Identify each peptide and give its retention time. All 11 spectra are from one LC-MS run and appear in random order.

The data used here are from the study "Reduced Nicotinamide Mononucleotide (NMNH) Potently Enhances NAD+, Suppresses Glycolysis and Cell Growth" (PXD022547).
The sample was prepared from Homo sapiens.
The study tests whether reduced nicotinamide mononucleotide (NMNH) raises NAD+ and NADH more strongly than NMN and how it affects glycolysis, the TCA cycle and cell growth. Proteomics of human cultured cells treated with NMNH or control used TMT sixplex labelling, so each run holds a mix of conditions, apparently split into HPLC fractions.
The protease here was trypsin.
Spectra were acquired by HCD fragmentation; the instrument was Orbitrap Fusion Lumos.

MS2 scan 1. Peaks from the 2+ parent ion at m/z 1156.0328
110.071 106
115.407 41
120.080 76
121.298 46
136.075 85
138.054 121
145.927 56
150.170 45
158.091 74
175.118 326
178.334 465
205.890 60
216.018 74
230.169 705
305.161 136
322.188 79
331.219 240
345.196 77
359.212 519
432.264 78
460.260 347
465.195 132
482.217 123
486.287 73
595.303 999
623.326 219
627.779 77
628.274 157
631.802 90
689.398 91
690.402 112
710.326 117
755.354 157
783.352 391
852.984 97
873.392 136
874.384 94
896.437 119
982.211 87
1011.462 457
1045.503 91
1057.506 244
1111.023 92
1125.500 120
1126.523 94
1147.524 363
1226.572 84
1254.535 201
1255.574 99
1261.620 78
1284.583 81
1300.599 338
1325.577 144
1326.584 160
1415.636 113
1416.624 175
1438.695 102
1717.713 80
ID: (+229.16)-ETYC(+57.02)IDNEALYDIC(+57.02)FR
Posterior probability: 0.99
Other candidates: -
Peak labels: Imm-F 120.080 | Imm-Y 136.075 | y1-NH3 158.091 | y1 175.118 | tag ion 230.169 | y2-NH3 305.161 | y2 322.188 | a1 331.219 | b1 359.212 | a2 432.264 | b2 460.260 | y3-NH3 465.195 | y3 482.217 | y4 595.303 | b3 623.326 | y5 710.326 | a4 755.354 | b4 783.352 | y6 873.392 | b5 896.437 | b6 1011.462 | y8 1057.506 | b7 1125.500 | prec-NH3++ 1147.524 | b8 1254.535 | y10 1300.599 | b9 1325.577 | b9 M+1 1326.584 | y11 1415.636
Eluted at 81.5 min

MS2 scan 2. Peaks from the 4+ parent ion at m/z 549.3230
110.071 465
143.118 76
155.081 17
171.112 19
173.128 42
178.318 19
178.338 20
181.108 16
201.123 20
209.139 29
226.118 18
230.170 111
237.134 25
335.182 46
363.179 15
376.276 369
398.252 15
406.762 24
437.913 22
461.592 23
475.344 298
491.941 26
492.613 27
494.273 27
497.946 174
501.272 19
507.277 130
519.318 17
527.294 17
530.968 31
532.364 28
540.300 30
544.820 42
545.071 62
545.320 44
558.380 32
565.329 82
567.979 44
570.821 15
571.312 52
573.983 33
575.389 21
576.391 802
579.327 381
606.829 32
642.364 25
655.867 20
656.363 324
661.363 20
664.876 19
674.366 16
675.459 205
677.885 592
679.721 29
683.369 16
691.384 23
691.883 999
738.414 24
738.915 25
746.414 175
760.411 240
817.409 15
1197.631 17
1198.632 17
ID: AVAREESGK(+229.16)PGAHVTVK(+229.16)
Posterior probability: 0.99
Other candidates: -
Peak labels: Imm-H 110.071 | a2 143.118 | int. PG 155.081 | b2 171.112 | int. VT-CO 173.128 | int. VT 201.123 | int. HV-CO 209.139 | int. PGA 226.118 | tag ion 230.170 | int. HV 237.134 | b7-H2O++ 363.179 | y1 376.276 | b4 398.252 | y5++ 406.762 | b11+++ 437.913 | b12+++ 461.592 | y2 475.344 | b13+++ 507.277 | y8++ 519.318 | b5 527.294 | b14+++ 540.300 | prec-H2O++++ 544.820 | prec-NH3++++ 545.071 | prec-NH3++++ M+1 545.320 | y3-H2O 558.380 | b15+++ 573.983 | y3 576.391 | b9++ 579.327 | b11++ 656.363 | y4 675.459 | b12-NH3++ 683.369 | b12++ 691.883 | b13++ 760.411
Eluted at 24.4 min

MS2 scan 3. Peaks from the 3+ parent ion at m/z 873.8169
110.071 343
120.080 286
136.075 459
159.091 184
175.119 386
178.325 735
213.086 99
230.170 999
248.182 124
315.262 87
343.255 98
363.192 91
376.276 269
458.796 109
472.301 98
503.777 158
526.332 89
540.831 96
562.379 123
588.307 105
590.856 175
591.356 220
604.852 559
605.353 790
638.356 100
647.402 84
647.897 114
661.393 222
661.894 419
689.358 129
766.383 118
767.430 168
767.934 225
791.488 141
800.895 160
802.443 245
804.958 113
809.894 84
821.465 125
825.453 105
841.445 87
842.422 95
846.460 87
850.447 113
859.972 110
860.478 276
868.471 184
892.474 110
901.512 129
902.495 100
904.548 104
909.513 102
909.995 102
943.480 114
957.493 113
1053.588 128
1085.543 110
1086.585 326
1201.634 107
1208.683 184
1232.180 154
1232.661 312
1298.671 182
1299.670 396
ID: (+229.16)-LEK(+229.16)SYELPDGQVITIGNER
Posterior probability: 0.99
Other candidates: -
Peak labels: Imm-Y 136.075 | y1 175.119 | tag ion 230.170 | a1 315.262 | b1 343.255 | b4++ 458.796 | b2 472.301 | y5 588.307 | b6++ 604.852 | b6++ M+1 605.353 | b7++ 661.393 | y6 689.358 | b9++ 767.430 | b9++ M+1 767.934 | y7 802.443 | b11++ 859.972 | y8 901.512 | b12++ 909.513 | y10 1086.585 | y11 1201.634 | b6 1208.683 | y12 1298.671
Eluted at 72.2 min

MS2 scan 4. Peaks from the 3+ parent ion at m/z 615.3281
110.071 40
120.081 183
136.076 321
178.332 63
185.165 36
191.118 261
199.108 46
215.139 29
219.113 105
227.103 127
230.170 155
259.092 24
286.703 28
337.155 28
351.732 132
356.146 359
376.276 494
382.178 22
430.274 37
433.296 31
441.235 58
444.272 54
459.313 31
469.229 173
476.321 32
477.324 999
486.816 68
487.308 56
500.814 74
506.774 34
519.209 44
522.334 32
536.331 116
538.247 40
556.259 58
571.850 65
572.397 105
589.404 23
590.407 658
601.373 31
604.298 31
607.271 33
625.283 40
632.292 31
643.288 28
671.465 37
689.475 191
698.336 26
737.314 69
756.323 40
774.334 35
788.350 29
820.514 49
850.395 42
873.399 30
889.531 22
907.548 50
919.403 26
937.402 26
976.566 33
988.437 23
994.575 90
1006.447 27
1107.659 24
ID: AFYPEEISSMVLTK(+229.16)
Posterior probability: 0.99
Other candidates: -
Peak labels: Imm-F 120.081 | Imm-Y 136.076 | a2 191.118 | int. PE-CO 199.108 | int. LT 215.139 | b2 219.113 | int. PE 227.103 | tag ion 230.170 | int. EE 259.092 | y3-H2O++ 286.703 | int. PEE 356.146 | y1 376.276 | b3 382.178 | y2-H2O 459.313 | int. PEEI 469.229 | y2 477.324 | int. YPEE 519.209 | int. PEEIS 556.259 | y3-H2O 572.397 | y3 590.407 | int. PEEISS 643.288 | y4-H2O 671.465 | y4 689.475 | b6 737.314 | y5 820.514 | b7 850.395 | y6-H2O 889.531 | y6 907.548 | y7-H2O 976.566 | y7 994.575 | b9-H2O 1006.447 | y8 1107.659
Eluted at 82.0 min

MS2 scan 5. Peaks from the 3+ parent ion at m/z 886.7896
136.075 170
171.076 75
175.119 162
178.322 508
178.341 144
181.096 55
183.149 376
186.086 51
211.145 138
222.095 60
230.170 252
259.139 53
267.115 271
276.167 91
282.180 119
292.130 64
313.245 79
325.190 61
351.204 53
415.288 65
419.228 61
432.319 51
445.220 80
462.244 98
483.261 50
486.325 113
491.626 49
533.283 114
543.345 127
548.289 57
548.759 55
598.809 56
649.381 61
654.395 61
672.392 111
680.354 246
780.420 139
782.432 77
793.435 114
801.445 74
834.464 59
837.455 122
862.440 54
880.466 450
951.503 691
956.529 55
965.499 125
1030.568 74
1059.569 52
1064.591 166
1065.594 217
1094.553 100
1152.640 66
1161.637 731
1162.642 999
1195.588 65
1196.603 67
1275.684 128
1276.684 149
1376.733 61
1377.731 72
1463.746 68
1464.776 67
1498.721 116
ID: MYQK(+229.16)GQETSTNPIASIFAWTR
Posterior probability: 0.99
Other candidates: -
Peak labels: Imm-Y 136.075 | y1 175.119 | int. PI-CO 183.149 | int. GQ 186.086 | int. PI 211.145 | tag ion 230.170 | y2-NH3 259.139 | a2 267.115 | y2 276.167 | int. PIA 282.180 | int. YQ 292.130 | int. K(+229.16)G 415.288 | b5++ 419.228 | y3-NH3 445.220 | y3 462.244 | b6++ 483.261 | int. QK(+229.16) 486.325 | y4 533.283 | int. QK(+229.16)G 543.345 | int. K(+229.16)GQE 672.392 | y5 680.354 | b4 780.420 | y6 793.435 | b5 837.455 | y7-H2O 862.440 | y7 880.466 | y8 951.503 | b6 965.499 | y9 1064.591 | y9 M+1 1065.594 | b7 1094.553 | y10 1161.637 | y10 M+1 1162.642 | b8 1195.588 | y11 1275.684 | y11 M+1 1276.684 | y12 1376.733 | y12 M+1 1377.731 | y13 1463.746
Eluted at 79.5 min

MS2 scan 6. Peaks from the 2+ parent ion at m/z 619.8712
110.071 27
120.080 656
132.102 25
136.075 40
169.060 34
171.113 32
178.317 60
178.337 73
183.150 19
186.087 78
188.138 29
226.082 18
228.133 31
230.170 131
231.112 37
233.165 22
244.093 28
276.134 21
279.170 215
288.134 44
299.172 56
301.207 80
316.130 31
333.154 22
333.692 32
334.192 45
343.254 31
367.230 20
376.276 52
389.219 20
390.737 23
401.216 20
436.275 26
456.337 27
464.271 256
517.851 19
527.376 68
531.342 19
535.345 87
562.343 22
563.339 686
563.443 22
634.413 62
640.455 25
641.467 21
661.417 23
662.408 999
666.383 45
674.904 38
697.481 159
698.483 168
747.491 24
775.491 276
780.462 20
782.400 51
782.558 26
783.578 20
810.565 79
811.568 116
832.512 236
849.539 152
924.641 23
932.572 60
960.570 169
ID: (+229.16)-AYVVLGQFL
Posterior probability: 0.99
Other candidates: -
Peak labels: Imm-F 120.080 | y1 132.102 | Imm-Y 136.075 | int. LG 171.113 | int. GQ 186.087 | tag ion 230.170 | int. QF 276.134 | y2 279.170 | int. LGQ 299.172 | b1 301.207 | int. GQF 333.154 | y3-H2O 389.219 | a2 436.275 | b2 464.271 | a3 535.345 | b3 563.339 | a4 634.413 | b4 662.408 | b5 775.491 | b6 832.512 | a7 932.572 | b7 960.570
Eluted at 103.9 min

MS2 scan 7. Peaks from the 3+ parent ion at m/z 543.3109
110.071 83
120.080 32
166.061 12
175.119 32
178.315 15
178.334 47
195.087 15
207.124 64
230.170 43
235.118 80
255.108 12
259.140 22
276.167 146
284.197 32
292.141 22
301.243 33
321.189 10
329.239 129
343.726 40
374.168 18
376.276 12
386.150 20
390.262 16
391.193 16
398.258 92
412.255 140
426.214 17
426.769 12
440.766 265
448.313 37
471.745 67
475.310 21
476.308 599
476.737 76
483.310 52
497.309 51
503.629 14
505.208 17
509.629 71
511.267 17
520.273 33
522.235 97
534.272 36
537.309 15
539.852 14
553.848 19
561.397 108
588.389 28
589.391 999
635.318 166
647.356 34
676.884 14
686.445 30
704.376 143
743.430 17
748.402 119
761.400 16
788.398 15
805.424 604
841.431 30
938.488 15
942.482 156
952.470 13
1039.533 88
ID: (+229.16)-VFIPHGLIMDRT
Posterior probability: 0.99
Other candidates: -
Peak labels: Imm-H 110.071 | Imm-F 120.080 | int. HG 195.087 | int. PH-CO 207.124 | tag ion 230.170 | int. PH 235.118 | y2-NH3 259.140 | y2 276.167 | int. GLI 284.197 | int. PHG 292.141 | a1 301.243 | b1 329.239 | y3-NH3 374.168 | y3 391.193 | b5++ 412.255 | b6++ 440.766 | a2 448.313 | y8++ 471.745 | b2 476.308 | b7++ 497.309 | y4-NH3 505.208 | y9-H2O++ 511.267 | y9++ 520.273 | y4 522.235 | prec-H2O+++ 537.309 | b8++ 553.848 | a3 561.397 | b3 589.391 | y5 635.318 | b10++ 676.884 | b4 686.445 | y6 748.402 | y7-NH3 788.398 | y7 805.424 | y8 942.482 | y9 1039.533
Eluted at 63.9 min

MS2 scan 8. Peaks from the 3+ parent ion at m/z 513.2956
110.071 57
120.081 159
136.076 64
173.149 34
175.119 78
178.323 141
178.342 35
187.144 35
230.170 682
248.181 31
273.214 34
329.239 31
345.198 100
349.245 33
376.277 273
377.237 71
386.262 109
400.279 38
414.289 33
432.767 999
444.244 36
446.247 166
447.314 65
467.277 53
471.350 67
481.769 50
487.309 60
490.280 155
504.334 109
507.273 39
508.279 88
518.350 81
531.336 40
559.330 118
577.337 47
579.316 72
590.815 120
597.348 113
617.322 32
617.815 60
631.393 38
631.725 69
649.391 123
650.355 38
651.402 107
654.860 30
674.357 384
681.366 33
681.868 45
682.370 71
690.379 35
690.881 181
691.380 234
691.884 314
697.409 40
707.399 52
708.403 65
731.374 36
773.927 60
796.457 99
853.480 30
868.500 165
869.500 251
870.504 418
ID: (+229.16)-DTIN(+0.98)GRFQK(+229.16)
Posterior probability: 0.99
Other candidates: -
Peak labels: Imm-F 120.081 | tag ion 230.170 | b1 345.198 | y1 376.277 | y5++ 432.767 | b6++ 444.244 | b2 446.247 | y6-NH3++ 481.769 | y2-NH3 487.309 | y6++ 490.280 | y2 504.334 | a3 531.336 | b3 559.330 | y8++ 597.348 | y3 651.402 | b4 674.357 | b5 731.374
Eluted at 38.7 min

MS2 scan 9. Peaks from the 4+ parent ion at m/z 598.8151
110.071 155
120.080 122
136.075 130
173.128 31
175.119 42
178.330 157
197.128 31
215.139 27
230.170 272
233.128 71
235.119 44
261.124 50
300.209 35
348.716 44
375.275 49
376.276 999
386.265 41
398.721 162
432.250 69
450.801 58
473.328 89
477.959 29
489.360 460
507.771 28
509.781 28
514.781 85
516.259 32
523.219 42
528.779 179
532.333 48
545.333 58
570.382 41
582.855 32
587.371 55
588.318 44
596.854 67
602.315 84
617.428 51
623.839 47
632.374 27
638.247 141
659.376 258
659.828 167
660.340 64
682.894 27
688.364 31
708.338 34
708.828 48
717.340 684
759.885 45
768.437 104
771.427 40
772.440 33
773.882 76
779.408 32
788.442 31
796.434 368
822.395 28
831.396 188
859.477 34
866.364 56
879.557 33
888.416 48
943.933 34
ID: (+229.16)-MALNHPYFN(+0.98)DLDNQIK(+229.16)
Posterior probability: 0.98
Other candidates: -
Peak labels: Imm-H 110.071 | Imm-F 120.080 | Imm-Y 136.075 | tag ion 230.170 | int. PY-CO 233.128 | int. HP 235.119 | int. PY 261.124 | y1 376.276 | b5++ 398.721 | b2 432.250 | y2 489.360 | int. PYFN(+0.98) 523.219 | b7++ 528.779 | b3 545.333 | b8++ 602.315 | int. PYFN(+0.98)D 638.247 | b4 659.376 | b9++ 659.828 | y9-NH3++ 660.340 | b10-H2O++ 708.338 | b10-NH3++ 708.828 | b10++ 717.340 | a5 768.437 | b11++ 773.882 | b5-NH3 779.408 | b5 796.434 | b12-H2O++ 822.395 | b12++ 831.396 | b13++ 888.416 | b14-NH3++ 943.933
Eluted at 67.8 min

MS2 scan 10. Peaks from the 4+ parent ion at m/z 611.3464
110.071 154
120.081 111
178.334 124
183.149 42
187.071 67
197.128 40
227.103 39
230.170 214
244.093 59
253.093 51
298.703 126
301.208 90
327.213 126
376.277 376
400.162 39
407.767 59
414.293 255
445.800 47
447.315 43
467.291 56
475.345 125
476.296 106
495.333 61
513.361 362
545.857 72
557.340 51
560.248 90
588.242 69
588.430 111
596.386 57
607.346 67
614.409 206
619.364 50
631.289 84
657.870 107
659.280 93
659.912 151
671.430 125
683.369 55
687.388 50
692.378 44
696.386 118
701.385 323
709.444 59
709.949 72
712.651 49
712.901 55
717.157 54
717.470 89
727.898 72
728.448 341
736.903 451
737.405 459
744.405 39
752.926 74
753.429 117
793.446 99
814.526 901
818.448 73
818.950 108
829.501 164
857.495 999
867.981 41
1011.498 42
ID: (+229.16)-ALVTGGEIASTFDHPELVK(+229.16)
Posterior probability: 0.99
Other candidates: -
Peak labels: Imm-H 110.071 | Imm-F 120.081 | int. GE 187.071 | int. PE 227.103 | tag ion 230.170 | int. GGE 244.093 | int. DH 253.093 | b1 301.208 | y1 376.277 | int. FDH 400.162 | y5++ 407.767 | b2 414.293 | y6-H2O++ 467.291 | y2 475.345 | y6++ 476.296 | b3 513.361 | y3 588.430 | y8++ 607.346 | b4 614.409 | y9++ 657.870 | b5 671.430 | y10-H2O++ 692.378 | y10++ 701.385 | y4 717.470 | y11-H2O++ 727.898 | b6 728.448 | y11++ 736.903 | y11++ M+1 737.405 | y12++ 793.446 | y5 814.526 | a7 829.501 | b7 857.495
Eluted at 74.8 min

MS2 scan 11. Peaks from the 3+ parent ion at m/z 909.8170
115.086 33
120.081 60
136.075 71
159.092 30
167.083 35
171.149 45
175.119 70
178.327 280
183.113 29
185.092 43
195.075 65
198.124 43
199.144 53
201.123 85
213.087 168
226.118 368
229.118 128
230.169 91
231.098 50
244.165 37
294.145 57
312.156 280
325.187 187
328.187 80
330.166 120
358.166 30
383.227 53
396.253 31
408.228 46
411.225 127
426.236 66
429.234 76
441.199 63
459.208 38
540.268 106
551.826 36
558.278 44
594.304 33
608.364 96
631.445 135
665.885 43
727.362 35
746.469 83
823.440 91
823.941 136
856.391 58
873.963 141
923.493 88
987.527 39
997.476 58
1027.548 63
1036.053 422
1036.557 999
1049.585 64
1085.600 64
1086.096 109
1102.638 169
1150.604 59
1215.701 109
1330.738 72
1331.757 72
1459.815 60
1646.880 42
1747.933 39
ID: ETVVEVPQVTWEDIGGLEDVK(+229.16)R
Posterior probability: 0.99
Other candidates: -
Peak labels: Imm-W 159.092 | int. VV-CO 171.149 | y1 175.119 | int. TV-H2O 183.113 | int. PQ-CO 198.124 | int. VV 199.144 | int. TV 201.123 | b2-H2O 213.087 | int. PQ 226.118 | int. VE 229.118 | tag ion 230.169 | b2 231.098 | b3-H2O 312.156 | int. VPQ 325.187 | int. VVE 328.187 | b3 330.166 | b4-H2O 411.225 | int. PQVT 426.236 | b4 429.234 | b5-H2O 540.268 | y8++ 551.826 | b5 558.278 | y9++ 608.364 | y3 631.445 | y10++ 665.885 | y4 746.469 | y12++ 823.440 | y12++ M+1 823.941 | y13++ 873.963 | y14++ 923.493 | y15++ 987.527 | y16-NH3++ 1027.548 | y16++ 1036.053 | y16++ M+1 1036.557 | y17++ 1085.600 | y17++ M+1 1086.096 | y8 1102.638 | y10 1330.738 | y11 1459.815
Eluted at 83.8 min